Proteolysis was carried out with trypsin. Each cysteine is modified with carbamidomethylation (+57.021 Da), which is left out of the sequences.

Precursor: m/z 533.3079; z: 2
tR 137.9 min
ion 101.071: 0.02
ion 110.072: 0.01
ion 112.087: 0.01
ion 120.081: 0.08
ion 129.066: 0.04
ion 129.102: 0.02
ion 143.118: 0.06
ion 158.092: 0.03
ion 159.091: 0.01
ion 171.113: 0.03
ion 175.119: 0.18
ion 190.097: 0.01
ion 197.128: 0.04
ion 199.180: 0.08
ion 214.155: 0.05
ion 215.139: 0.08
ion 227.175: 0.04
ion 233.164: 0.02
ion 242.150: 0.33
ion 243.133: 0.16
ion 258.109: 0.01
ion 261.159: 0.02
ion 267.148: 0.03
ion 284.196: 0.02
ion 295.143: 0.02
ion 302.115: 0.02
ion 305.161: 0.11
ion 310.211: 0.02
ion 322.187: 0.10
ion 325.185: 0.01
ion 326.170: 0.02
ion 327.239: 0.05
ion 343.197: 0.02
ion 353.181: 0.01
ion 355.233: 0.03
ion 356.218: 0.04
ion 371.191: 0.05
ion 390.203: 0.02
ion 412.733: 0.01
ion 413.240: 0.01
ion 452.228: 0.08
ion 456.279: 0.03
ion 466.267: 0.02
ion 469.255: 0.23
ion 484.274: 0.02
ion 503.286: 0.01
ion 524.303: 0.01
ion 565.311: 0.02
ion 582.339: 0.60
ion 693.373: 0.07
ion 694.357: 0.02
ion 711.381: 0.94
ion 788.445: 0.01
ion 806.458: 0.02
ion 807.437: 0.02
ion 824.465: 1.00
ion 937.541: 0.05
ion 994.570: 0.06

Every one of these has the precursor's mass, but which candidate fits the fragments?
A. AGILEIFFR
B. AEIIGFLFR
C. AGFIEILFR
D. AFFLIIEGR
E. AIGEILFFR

Select A (AGILEIFFR). The number of matched b and y ions is 13 for A, 5 for B, 5 for C, 2 for D and 10 for E.

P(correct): 0.99
Ions assigned: 101.071 (a2) | 112.087 (imm R-NH3) | 120.081 (imm F) | 129.066 (b2) | 143.118 (internal GI-CO) | 158.092 (y1-NH3) | 171.113 (internal GI) | 175.119 (y1) | 199.180 (internal IL-CO) | 214.155 (a3) | 215.139 (internal LE-CO) | 227.175 (internal IL) | 233.164 (internal IF-CO) | 242.150 (b3) | 243.133 (internal LE) | 261.159 (internal IF) | 267.148 (internal FF-CO) | 284.196 (internal GIL) | 295.143 (internal FF) | 305.161 (y2-NH3) | 322.187 (y2) | 327.239 (a4) | 355.233 (b4) | 356.218 (internal ILE) | 390.203 (internal EIF) | 412.733 (y6++) | 413.240 (internal GILE) | 452.228 (y3-NH3) | 456.279 (a5) | 466.267 (b5-H2O) | 469.255 (y3) | 484.274 (b5) | 503.286 (internal LEIF) | 524.303 (precursor-H2O++) | 565.311 (y4-NH3) | 582.339 (y4) | 693.373 (y5-H2O) | 694.357 (y5-NH3) | 711.381 (y5) | 806.458 (y6-H2O) | 807.437 (y6-NH3) | 824.465 (y6) | 937.541 (y7) | 994.570 (y8)